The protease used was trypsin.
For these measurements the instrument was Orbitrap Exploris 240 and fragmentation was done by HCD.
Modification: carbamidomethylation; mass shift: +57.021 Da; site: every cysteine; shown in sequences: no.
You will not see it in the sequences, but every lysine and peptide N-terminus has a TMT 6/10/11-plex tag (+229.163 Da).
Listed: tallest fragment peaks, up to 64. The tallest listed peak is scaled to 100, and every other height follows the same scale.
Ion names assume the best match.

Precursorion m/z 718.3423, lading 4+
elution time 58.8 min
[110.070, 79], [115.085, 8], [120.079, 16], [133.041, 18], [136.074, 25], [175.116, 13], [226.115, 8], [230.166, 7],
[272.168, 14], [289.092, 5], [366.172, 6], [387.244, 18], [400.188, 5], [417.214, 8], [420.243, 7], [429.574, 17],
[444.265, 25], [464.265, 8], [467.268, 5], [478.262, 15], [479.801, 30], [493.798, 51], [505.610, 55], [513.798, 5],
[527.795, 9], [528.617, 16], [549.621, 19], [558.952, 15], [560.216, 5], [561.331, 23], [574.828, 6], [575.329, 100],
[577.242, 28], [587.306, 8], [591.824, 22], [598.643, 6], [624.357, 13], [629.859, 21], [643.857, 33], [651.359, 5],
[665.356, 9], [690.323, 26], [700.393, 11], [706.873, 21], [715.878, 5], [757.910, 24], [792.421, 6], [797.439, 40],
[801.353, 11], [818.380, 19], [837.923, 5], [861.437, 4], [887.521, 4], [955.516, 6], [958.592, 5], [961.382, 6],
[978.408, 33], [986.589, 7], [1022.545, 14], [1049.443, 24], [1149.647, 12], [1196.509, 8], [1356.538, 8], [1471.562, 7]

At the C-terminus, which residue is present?
Residue: arginine (R).

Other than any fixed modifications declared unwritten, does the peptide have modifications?
None.

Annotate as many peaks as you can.
H immonium 110.070
F immonium 120.079
C(cam) immonium 133.041
Y immonium 136.074
y1 175.116
cleaved tag 230.166
internal CQ 289.092
internal HLD 366.172
b3++ 387.244
y3-NH3 400.188
y3 417.214
b7+++ 429.574
b4++ 444.265
b8+++ 467.268
b5++ 493.798
b9+++ 505.610
b10+++ 558.952
y4-NH3 560.216
b6++ 575.329
y4 577.242
b7++ 643.857
y5 690.323
b8++ 700.393
b9++ 757.910
y6-NH3 801.353
y6 818.380
b10++ 837.923
b4 887.521
a5 958.592
y7-NH3 961.382
y7 978.408
b5 986.589
y8 1049.443
b6 1149.647
y9 1196.509
y10 1356.538
y11 1471.562

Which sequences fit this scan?
AKDNVYHLDCFACQLCNQR
Certainty: very strong, 99%
Apparently also in the isolation window: LGHSPPHVQFTYQQPQPLSVEPR (4+), giving y2 272.168, y5 587.306, b4 624.357, y7 797.439, b7 955.516, y9 1022.545